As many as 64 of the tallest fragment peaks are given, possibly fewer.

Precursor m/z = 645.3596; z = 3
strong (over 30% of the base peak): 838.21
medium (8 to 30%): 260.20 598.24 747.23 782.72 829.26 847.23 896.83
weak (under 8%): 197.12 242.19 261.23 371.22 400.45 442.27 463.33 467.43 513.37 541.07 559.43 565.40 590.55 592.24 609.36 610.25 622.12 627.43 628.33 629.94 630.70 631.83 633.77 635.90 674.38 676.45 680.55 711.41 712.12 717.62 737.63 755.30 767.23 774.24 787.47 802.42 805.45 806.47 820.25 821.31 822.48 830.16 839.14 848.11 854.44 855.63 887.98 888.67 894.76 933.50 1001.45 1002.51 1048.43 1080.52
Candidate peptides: {"AAVEAANKVFKETLSDIK": "very strong"}
PTMs: none
Mass error: +2.5 ppm
Cleavages seen: 12 of 17
Stretches of unproven order: K8-V9, T13-D16
Peak labels: 838.21 b16(2+); 847.23 y15(2+); 782.72 y14(2+); 598.24 y16(3+); 896.83 y16(2+); 260.20 y2; 829.26 b16-18(2+) or b16-17(2+); 747.23 y13(2+); 854.44 b9; 1001.45 b10; 805.45 y7; 627.43 b7; 676.45 y6; 1002.51 b10+i; 629.94 b12(2+); 628.33 b7+i; 806.47 y7+i; 894.76 b17(2+); 711.41 y12(2+); 855.63 b9+i

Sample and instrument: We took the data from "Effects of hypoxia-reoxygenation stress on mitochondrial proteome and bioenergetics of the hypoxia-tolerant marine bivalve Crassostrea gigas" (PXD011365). Sample organism: Magallana gigas. Recorded for this sample: material: gill mitochondria. Proteolysis: trypsin. The peptide ions were fragmented by CID. Fragment m/z values are accurate only to about 0.5.